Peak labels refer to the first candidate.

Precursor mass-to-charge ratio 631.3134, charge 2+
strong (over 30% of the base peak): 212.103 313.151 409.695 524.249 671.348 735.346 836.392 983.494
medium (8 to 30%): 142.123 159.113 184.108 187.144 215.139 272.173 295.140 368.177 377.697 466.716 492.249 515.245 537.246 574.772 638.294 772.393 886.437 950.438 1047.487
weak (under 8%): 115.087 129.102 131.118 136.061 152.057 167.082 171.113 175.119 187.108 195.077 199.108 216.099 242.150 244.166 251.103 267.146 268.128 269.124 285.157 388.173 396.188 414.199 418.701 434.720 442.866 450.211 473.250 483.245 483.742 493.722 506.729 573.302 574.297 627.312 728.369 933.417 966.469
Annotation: y1 = 175.12 | y3 = 450.21 | y4 = 537.25 | y5 = 638.29 | y6 = 735.35 | y6²⁺ = 368.18 | y7 = 836.39 | y7²⁺ = 418.70 | y8 = 950.44 | y9 = 1047.49 | y9²⁺ = 524.25 | y10²⁺ = 574.77 | b2 = 215.14 | y4-CH4SO = 473.25 | y5-CH4SO = 574.30 | y6-CH4SO = 671.35 | y7-CH4SO = 772.39 | y7-H2O²⁺ = 409.70 | y8-CH4SO = 886.44 | y8-NH3 = 933.42 | y8-H2O²⁺ = 466.72 | y9-CH4SO = 983.49 | y9-CH4SO²⁺ = 492.25 | y9-H2O²⁺ = 515.25 | a2 = 187.14 | int TP-CO = 171.11 | int PN-CO = 184.11 | int TP = 199.11 | int PN = 212.10 | int NT = 216.10 | int TPN-H2O = 295.14 | int TPN = 313.15 | int TPNT = 414.20
Plausible peptides:
- ITPNTPTSQM[Oxidation]R 99%
Modified residues: oxidation on M10
Calculated mass: 1260.6132 Da
Share of listed intensity explained: 83%
Backbone bonds with an ion: 9 of 10
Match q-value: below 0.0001
Order not fixed by the main ion series: Q9-M10

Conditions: Taxonomy: Drosophila melanogaster. The protease here was trypsin. The instrument in this experiment was Q Exactive; ions were fragmented by HCD.